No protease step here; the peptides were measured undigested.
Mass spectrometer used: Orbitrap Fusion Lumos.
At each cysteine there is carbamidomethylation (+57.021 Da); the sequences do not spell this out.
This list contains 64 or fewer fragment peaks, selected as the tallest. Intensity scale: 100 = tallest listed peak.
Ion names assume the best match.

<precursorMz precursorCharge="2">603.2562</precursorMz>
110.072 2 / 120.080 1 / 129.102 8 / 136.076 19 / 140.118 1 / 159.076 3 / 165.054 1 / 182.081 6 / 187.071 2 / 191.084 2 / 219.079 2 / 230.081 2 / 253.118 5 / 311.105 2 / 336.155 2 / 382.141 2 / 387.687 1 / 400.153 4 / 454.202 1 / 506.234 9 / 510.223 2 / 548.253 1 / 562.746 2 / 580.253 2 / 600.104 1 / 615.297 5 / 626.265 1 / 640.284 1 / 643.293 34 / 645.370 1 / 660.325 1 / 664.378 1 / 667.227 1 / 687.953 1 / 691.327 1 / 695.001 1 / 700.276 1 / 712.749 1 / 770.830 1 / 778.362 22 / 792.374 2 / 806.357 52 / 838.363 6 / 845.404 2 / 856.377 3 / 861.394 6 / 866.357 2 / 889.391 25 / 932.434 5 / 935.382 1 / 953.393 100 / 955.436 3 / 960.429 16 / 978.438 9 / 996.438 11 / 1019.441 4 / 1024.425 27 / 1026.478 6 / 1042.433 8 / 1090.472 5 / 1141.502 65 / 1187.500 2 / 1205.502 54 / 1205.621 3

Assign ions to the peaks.
182.081 → y1
253.118 → y2
400.153 → y3
700.276 → y5
856.377 → y6
1019.441 → y7
510.223 → y7^2
1090.472 → y8
187.071 → b2
506.234 → b4
643.293 → b5
806.357 → b6
953.393 → b7
1024.425 → b8
336.155 → y3-CH4SO
382.141 → y3-H2O
792.374 → y6-CH4SO
955.436 → y7-CH4SO
1026.478 → y8-CH4SO
626.265 → b5-NH3
889.391 → b7-CH4SO
935.382 → b7-H2O
960.429 → b8-CH4SO
159.076 → a2
615.297 → a5
778.362 → a6
996.438 → a8
1205.502 → p
191.084 → internal M[Oxidation]A-CO
219.079 → internal M[Oxidation]A
311.105 → internal YM[Oxidation]
110.072 → imm(H)
136.076 → imm(Y)

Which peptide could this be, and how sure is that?
DAYRHYM[Oxidation]AY (confidence 0.99)

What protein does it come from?
Zinc finger protein 318 (ZNF318, Q5VUA4, Homo sapiens), residues 789 to 797.

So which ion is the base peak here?
Ion: b7. m/z: 953.393. Corresponds to the first 7 residues (DAYRHYM), charge 1+.

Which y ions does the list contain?
y1, y2, y3, y5, y6, y7 and y8.